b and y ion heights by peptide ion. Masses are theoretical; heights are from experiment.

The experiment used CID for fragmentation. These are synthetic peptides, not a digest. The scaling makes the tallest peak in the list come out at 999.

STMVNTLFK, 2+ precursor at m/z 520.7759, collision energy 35
(147.1128 m/z, 4) <y1>
(189.0870 m/z, 194) <b2>
(294.1812 m/z, 145) <y2>
(320.1275 m/z, 88) <b3>
(361.2158 m/z, 6) <y6++>
(407.2653 m/z, 55) <y3>
(419.1959 m/z, 164) <b4>
(426.7360 m/z, 460) <y7++>
(477.2599 m/z, 56) <y8++>
(508.3130 m/z, 80) <y4>
(533.2388 m/z, 24) <b5>
(622.3559 m/z, 430) <y5>
(634.2865 m/z, 17) <b6>
(721.4243 m/z, 563) <y6>
(747.3705 m/z, 50) <b7>
(852.4648 m/z, 999) <y7>
(894.4390 m/z, 66) <b8>
(953.5125 m/z, 3) <y8>

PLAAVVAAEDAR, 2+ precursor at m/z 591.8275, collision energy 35
(175.1190 m/z, 5) <y1>
(211.1441 m/z, 98) <b2>
(246.1561 m/z, 184) <y2>
(282.1812 m/z, 189) <b3>
(353.2183 m/z, 320) <b4>
(361.1830 m/z, 71) <y3>
(366.1878 m/z, 1) <y7++>
(415.7220 m/z, 2) <y8++>
(451.2405 m/z, 2) <y9++>
(452.2867 m/z, 478) <b5>
(486.7591 m/z, 3) <y10++>
(490.2256 m/z, 166) <y4>
(543.3011 m/z, 7) <y11++>
(551.3552 m/z, 346) <b6>
(561.2627 m/z, 389) <y5>
(622.3923 m/z, 235) <b7>
(632.2998 m/z, 644) <y6>
(693.4294 m/z, 117) <b8>
(731.3682 m/z, 999) <y7>
(822.4720 m/z, 60) <b9>
(830.4366 m/z, 369) <y8>
(901.4738 m/z, 204) <y9>
(937.4989 m/z, 185) <b10>
(972.5109 m/z, 440) <y10>
(1008.5360 m/z, 20) <b11>
(1085.5950 m/z, 27) <y11>

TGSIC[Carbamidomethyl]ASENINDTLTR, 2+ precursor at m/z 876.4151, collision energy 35
(246.1084 m/z, 5) <b3>
(276.1666 m/z, 64) <y2>
(359.1925 m/z, 33) <b4>
(389.2507 m/z, 93) <y3>
(490.2984 m/z, 258) <y4>
(519.2231 m/z, 49) <b5>
(538.2725 m/z, 2) <y9++>
(590.2603 m/z, 85) <b6>
(605.3253 m/z, 219) <y5>
(617.3071 m/z, 4) <y11++>
(677.2923 m/z, 26) <b7>
(697.3224 m/z, 187) <y12++>
(719.3682 m/z, 867) <y6>
(753.8645 m/z, 212) <y13++>
(797.3805 m/z, 113) <y14++>
(806.3349 m/z, 121) <b8>
(832.4523 m/z, 287) <y7>
(920.3778 m/z, 48) <b9>
(946.4952 m/z, 722) <y8>
(1033.4619 m/z, 294) <b10>
(1075.5378 m/z, 472) <y9>
(1147.5048 m/z, 84) <b11>
(1162.5698 m/z, 999) <y10>
(1233.6069 m/z, 645) <y11>
(1262.5317 m/z, 183) <b12>
(1363.5795 m/z, 61) <b13>
(1393.6376 m/z, 620) <y12>
(1476.6635 m/z, 81) <b14>
(1506.7217 m/z, 11) <y13>
(1577.7112 m/z, 63) <b15>
(1593.7537 m/z, 5) <y14>

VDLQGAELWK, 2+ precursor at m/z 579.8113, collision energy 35
(215.1026 m/z, 58) <b2>
(328.1867 m/z, 119) <b3>
(333.1921 m/z, 123) <y2>
(416.2216 m/z, 24) <y7++>
(446.2762 m/z, 92) <y3>
(456.2453 m/z, 208) <b4>
(472.7636 m/z, 507) <y8++>
(513.2667 m/z, 39) <b5>
(530.2771 m/z, 25) <y9++>
(575.3188 m/z, 22) <y4>
(584.3038 m/z, 1) <b6>
(646.3559 m/z, 95) <y5>
(703.3774 m/z, 999) <y6>
(713.3464 m/z, 52) <b7>
(826.4305 m/z, 80) <b8>
(831.4359 m/z, 371) <y7>
(944.5200 m/z, 234) <y8>
(1012.5098 m/z, 225) <b9>
(1059.5470 m/z, 54) <y9>

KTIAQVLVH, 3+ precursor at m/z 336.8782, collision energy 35
(115.5786 m/z, 1) <b2++>
(128.0762 m/z, 1) <y2++>
(156.0768 m/z, 105) <y1>
(172.1206 m/z, 2) <b3++>
(184.6183 m/z, 119) <y3++>
(207.6392 m/z, 118) <b4++>
(230.1499 m/z, 17) <b2>
(234.1525 m/z, 172) <y4++>
(255.1452 m/z, 149) <y2>
(271.6685 m/z, 595) <b5++>
(298.1818 m/z, 210) <y5++>
(321.2027 m/z, 542) <b6++>
(343.2340 m/z, 144) <b3>
(368.2292 m/z, 999) <y3>
(377.7447 m/z, 159) <b7++>
(390.2423 m/z, 14) <y7++>
(414.2711 m/z, 310) <b4>
(427.2789 m/z, 40) <b8++>
(440.7662 m/z, 12) <y8++>
(467.2976 m/z, 943) <y4>
(542.3297 m/z, 471) <b5>
(595.3562 m/z, 25) <y5>
(641.3981 m/z, 80) <b6>
(666.3933 m/z, 2) <y6>
(754.4822 m/z, 1) <b7>

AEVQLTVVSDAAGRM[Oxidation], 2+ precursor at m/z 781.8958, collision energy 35
(300.1554 m/z, 41) <b3>
(322.1544 m/z, 120) <y2>
(362.1581 m/z, 22) <y7++>
(379.1758 m/z, 450) <y3>
(428.2140 m/z, 83) <b4>
(450.2129 m/z, 210) <y4>
(461.2266 m/z, 23) <y9++>
(521.2501 m/z, 251) <y5>
(541.2980 m/z, 167) <b5>
(568.2924 m/z, 27) <y11++>
(632.3217 m/z, 35) <y12++>
(636.2770 m/z, 438) <y6>
(642.3457 m/z, 250) <b6>
(699.3728 m/z, 158) <b14++>
(723.3090 m/z, 999) <y7>
(741.4141 m/z, 351) <b7>
(746.3772 m/z, 87) <y14++>
(822.3774 m/z, 638) <y8>
(840.4825 m/z, 235) <b8>
(921.4459 m/z, 138) <y9>
(927.5146 m/z, 191) <b9>
(1022.4935 m/z, 176) <y10>
(1042.5415 m/z, 109) <b10>
(1113.5786 m/z, 59) <b11>
(1135.5776 m/z, 40) <y11>
(1184.6157 m/z, 137) <b12>
(1241.6372 m/z, 92) <b13>
(1263.6361 m/z, 10) <y12>
(1362.7046 m/z, 2) <y13>
(1397.7383 m/z, 75) <b14>

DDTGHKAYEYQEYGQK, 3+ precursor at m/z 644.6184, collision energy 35
(231.0612 m/z, 91) <b2>
(248.1317 m/z, 10) <y4++>
(263.5982 m/z, 5) <b5++>
(275.1714 m/z, 49) <y2>
(332.1089 m/z, 181) <b3>
(332.1928 m/z, 181) <y3>
(363.1643 m/z, 32) <b7++>
(376.6823 m/z, 67) <y6++>
(389.1303 m/z, 33) <b4>
(444.6960 m/z, 153) <b8++>
(458.2140 m/z, 290) <y7++>
(495.2562 m/z, 660) <y4>
(509.2173 m/z, 369) <b9++>
(522.7353 m/z, 46) <y8++>
(526.1892 m/z, 151) <b5>
(590.7489 m/z, 660) <b10++>
(604.2669 m/z, 175) <y9++>
(624.2988 m/z, 999) <y5>
(639.7855 m/z, 10) <y10++>
(654.2842 m/z, 123) <b6>
(654.7782 m/z, 123) <b11++>
(703.8329 m/z, 378) <y11++>
(719.2995 m/z, 362) <b12++>
(725.3213 m/z, 124) <b7>
(752.3574 m/z, 624) <y6>
(772.3624 m/z, 382) <y12++>
(800.8312 m/z, 965) <b13++>
(800.8732 m/z, 965) <y13++>
(829.3419 m/z, 141) <b14++>
(851.3970 m/z, 601) <y14++>
(888.3846 m/z, 127) <b8>
(893.3712 m/z, 373) <b15++>
(908.9105 m/z, 17) <y15++>
(915.4207 m/z, 664) <y7>
(1017.4272 m/z, 244) <b9>
(1044.4633 m/z, 173) <y8>
(1180.4906 m/z, 63) <b10>
(1207.5266 m/z, 66) <y9>
(1278.5637 m/z, 41) <y10>
(1308.5491 m/z, 17) <b11>
(1406.6587 m/z, 9) <y11>
(1437.5917 m/z, 7) <b12>
(1657.6765 m/z, 1) <b14>

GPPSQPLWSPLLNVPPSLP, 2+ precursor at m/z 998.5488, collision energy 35
(339.1663 m/z, 12) <b4>
(413.2395 m/z, 28) <y4>
(467.2249 m/z, 153) <b5>
(510.2922 m/z, 726) <y5>
(564.2776 m/z, 9) <b6>
(609.3607 m/z, 64) <y6>
(677.3617 m/z, 47) <b7>
(723.4036 m/z, 54) <y7>
(836.4876 m/z, 46) <y8>
(863.4410 m/z, 779) <b8>
(949.5717 m/z, 13) <y9>
(950.4730 m/z, 253) <b9>
(1046.6245 m/z, 251) <y10>
(1047.5258 m/z, 125) <b10>
(1133.6565 m/z, 631) <y11>
(1160.6099 m/z, 76) <b11>
(1273.6940 m/z, 129) <b12>
(1319.7358 m/z, 64) <y12>
(1387.7368 m/z, 54) <b13>
(1432.8198 m/z, 2) <y13>
(1486.8053 m/z, 999) <b14>
(1529.8727 m/z, 198) <y14>
(1657.9312 m/z, 10) <y15>
(1744.9633 m/z, 5) <y16>
(1767.9429 m/z, 55) <b17>
(1881.0269 m/z, 6) <b18>

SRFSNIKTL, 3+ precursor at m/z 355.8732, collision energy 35
(122.5738 m/z, 5) <b2++>
(132.1019 m/z, 387) <y1>
(181.1259 m/z, 3) <y3++>
(196.1080 m/z, 36) <b3++>
(233.1496 m/z, 215) <y2>
(237.6679 m/z, 221) <y4++>
(239.6241 m/z, 159) <b4++>
(244.1404 m/z, 129) <b2>
(294.6894 m/z, 212) <y5++>
(296.6455 m/z, 331) <b5++>
(338.2054 m/z, 351) <y6++>
(361.2445 m/z, 999) <y3>
(391.2088 m/z, 112) <b3>
(411.7396 m/z, 83) <y7++>
(417.2350 m/z, 66) <b7++>
(474.3286 m/z, 811) <y4>
(478.2408 m/z, 288) <b4>
(489.7902 m/z, 24) <y8++>
(588.3715 m/z, 107) <y5>
(592.2838 m/z, 397) <b5>
(675.4036 m/z, 4) <y6>
(705.3679 m/z, 27) <b6>
(833.4628 m/z, 11) <b7>

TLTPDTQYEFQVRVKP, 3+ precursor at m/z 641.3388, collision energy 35
(215.1390 m/z, 43) <b2>
(244.1656 m/z, 2) <y2>
(250.1712 m/z, 1) <y4++>
(316.1867 m/z, 46) <b3>
(343.2340 m/z, 8) <y3>
(413.2395 m/z, 1) <b4>
(437.2689 m/z, 11) <y7++>
(499.3351 m/z, 6) <y4>
(501.7902 m/z, 2) <y8++>
(528.2664 m/z, 3) <b5>
(583.3218 m/z, 19) <y9++>
(598.4035 m/z, 7) <y5>
(629.3141 m/z, 30) <b6>
(647.3511 m/z, 7) <y10++>
(697.8750 m/z, 47) <y11++>
(726.4621 m/z, 3) <y6>
(755.3884 m/z, 46) <y12++>
(757.3727 m/z, 2) <b7>
(803.9149 m/z, 441) <y13++>
(839.9254 m/z, 2) <b14++>
(854.4387 m/z, 999) <y14++>
(873.5305 m/z, 4) <y7>
(903.9729 m/z, 26) <b15++>
(910.9807 m/z, 6) <y15++>
(920.4360 m/z, 1) <b8>
(1002.5731 m/z, 1) <y8>
(1049.4786 m/z, 1) <b9>
(1165.6365 m/z, 1) <y9>
(1394.7427 m/z, 1) <y11>
(1423.6740 m/z, 1) <b12>

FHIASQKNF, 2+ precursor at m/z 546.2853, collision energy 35
(166.0863 m/z, 44) <y1>
(235.1315 m/z, 13) <b4++>
(268.6450 m/z, 29) <y4++>
(280.1292 m/z, 117) <y2>
(285.1346 m/z, 999) <b2>
(312.1610 m/z, 2) <y5++>
(398.2187 m/z, 672) <b3>
(404.2216 m/z, 4) <y7++>
(406.7243 m/z, 113) <b7++>
(408.2242 m/z, 103) <y3>
(463.7458 m/z, 348) <b8++>
(469.2558 m/z, 179) <b4>
(472.7511 m/z, 313) <y8++>
(556.2878 m/z, 40) <b5>
(623.3148 m/z, 223) <y5>
(684.3464 m/z, 149) <b6>
(694.3519 m/z, 573) <y6>
(807.4359 m/z, 805) <y7>
(812.4413 m/z, 306) <b7>
(926.4843 m/z, 28) <b8>
(944.4948 m/z, 18) <y8>

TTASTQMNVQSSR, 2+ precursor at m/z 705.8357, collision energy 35
(203.1026 m/z, 17) <b2>
(262.1510 m/z, 147) <y2>
(274.1397 m/z, 36) <b3>
(349.1830 m/z, 507) <y3>
(361.1718 m/z, 82) <b4>
(462.2195 m/z, 44) <b5>
(475.2296 m/z, 43) <y8++>
(477.2416 m/z, 941) <y4>
(569.2695 m/z, 62) <y10++>
(576.3100 m/z, 340) <y5>
(590.2780 m/z, 301) <b6>
(604.7880 m/z, 625) <y11++>
(655.3119 m/z, 81) <y12++>
(690.3529 m/z, 970) <y6>
(721.3185 m/z, 139) <b7>
(821.3934 m/z, 999) <y7>
(835.3615 m/z, 94) <b8>
(934.4299 m/z, 387) <b9>
(949.4520 m/z, 838) <y8>
(1050.4996 m/z, 424) <y9>
(1062.4884 m/z, 289) <b10>
(1137.5317 m/z, 491) <y10>
(1149.5205 m/z, 103) <b11>
(1208.5688 m/z, 181) <y11>
(1236.5525 m/z, 79) <b12>

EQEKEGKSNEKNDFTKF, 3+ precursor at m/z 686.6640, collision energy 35
(258.1085 m/z, 67) <b2>
(258.1266 m/z, 67) <b4++>
(271.6523 m/z, 9) <y4++>
(294.1812 m/z, 158) <y2>
(387.1510 m/z, 48) <b3>
(395.2289 m/z, 107) <y3>
(450.2347 m/z, 35) <y7++>
(515.2460 m/z, 18) <b4>
(542.2973 m/z, 351) <y4>
(571.7775 m/z, 178) <y9++>
(580.2650 m/z, 115) <b10++>
(615.2935 m/z, 332) <y10++>
(644.2886 m/z, 157) <b5>
(644.3124 m/z, 157) <b11++>
(657.3243 m/z, 192) <y5>
(701.3101 m/z, 112) <b6>
(701.3339 m/z, 112) <b12++>
(707.8517 m/z, 355) <y12++>
(758.8474 m/z, 333) <b13++>
(771.3672 m/z, 140) <y6>
(772.3730 m/z, 288) <y13++>
(829.4050 m/z, 53) <b7>
(832.3815 m/z, 209) <b14++>
(836.4205 m/z, 392) <y14++>
(882.9054 m/z, 999) <b15++>
(899.4622 m/z, 111) <y7>
(900.9418 m/z, 197) <y15++>
(946.9529 m/z, 226) <b16++>
(1028.5048 m/z, 62) <y8>
(1030.4800 m/z, 40) <b9>
(1142.5476 m/z, 56) <y9>
(1159.5226 m/z, 17) <b10>
(1229.5797 m/z, 42) <y10>
(1287.6176 m/z, 7) <b11>